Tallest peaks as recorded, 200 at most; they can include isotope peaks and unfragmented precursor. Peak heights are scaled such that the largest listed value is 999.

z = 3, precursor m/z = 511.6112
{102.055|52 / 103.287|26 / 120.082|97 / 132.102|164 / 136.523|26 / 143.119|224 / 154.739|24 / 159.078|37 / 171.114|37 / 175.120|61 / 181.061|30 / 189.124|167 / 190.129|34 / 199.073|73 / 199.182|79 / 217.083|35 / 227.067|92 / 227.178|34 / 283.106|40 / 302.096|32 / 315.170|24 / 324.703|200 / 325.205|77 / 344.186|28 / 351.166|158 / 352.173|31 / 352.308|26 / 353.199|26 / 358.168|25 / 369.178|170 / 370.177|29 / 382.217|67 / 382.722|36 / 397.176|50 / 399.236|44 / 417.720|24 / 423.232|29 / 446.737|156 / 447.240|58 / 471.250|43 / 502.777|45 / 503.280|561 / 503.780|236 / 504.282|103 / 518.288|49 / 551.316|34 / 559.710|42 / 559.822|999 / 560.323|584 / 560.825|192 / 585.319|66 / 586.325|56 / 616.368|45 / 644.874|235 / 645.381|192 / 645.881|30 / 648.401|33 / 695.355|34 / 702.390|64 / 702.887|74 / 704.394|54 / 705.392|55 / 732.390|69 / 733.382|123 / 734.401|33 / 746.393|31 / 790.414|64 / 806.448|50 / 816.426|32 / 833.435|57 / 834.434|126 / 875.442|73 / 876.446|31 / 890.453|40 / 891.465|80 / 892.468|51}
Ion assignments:
175.120: y(1) +R
648.401: y(5)
324.703: y(5)++
382.217: y(6)++ +D
446.737: y(7)++ +E
503.280: y(8)++ +L
559.822: y(9)++ +L
616.368: y(10)++ +I
644.874: y(11)++ +G
702.390: y(12)++ +D
302.096: b(3) +EDG
518.288: y(4)-NH3
746.393: y(6)-NH3
875.442: y(7)-NH3
551.316: y(9)-NH3++
227.067: b(2)-H2O
397.176: b(4)-H2O
102.055: a(1)
217.083: a(2)
143.119: int. GI-CO
171.114: int. GI
199.182: int. IL-CO
227.178: int. IL
471.250: int. LLED
120.082: imm. F
325.205: y(5)++ iso1
382.722: y(6)++ iso1
447.240: y(7)++ iso1
503.780: y(8)++ iso1
504.282: y(8)++ iso2
560.323: y(9)++ iso1
560.825: y(9)++ iso2
645.381: y(11)++ iso1
645.881: y(11)++ iso2
702.887: y(12)++ iso1
876.446: y(7)-NH3 iso1
Candidate peptides:
* EDGILLEDIFGRR (prob. 0.99)
Monoisotopic mass: 1531.7995 Da
Bond coverage: 9 of 12
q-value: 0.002
Protein: Predicted RNA-binding protein (SAMN02745219_00572, A0A1M6C2Q7)
Protein positions: 28-40
Precursor neutral mass: 1531.812 Da
Cleavage: one end was not made by the enzyme
Residues whose order the peaks leave open: I9-R12

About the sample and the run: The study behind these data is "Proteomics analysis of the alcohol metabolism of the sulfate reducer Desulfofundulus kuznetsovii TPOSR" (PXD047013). Organism(s): Desulfofundulus sp. TPOSR. Cell pellets sonicated in Tris-HCl, reduced (DTT), denatured (urea), alkylated (acrylamide), protein aggregation capture on magnetic beads, trypsin digestion, C8 cleanup; nanoLC C18 50 min gradient, Orbitrap Exploris 480 MS/MS, label-free quantification. enzyme=trypsin. The mass spectrometer used was Orbitrap Exploris 480, with HCD as the fragmentation method.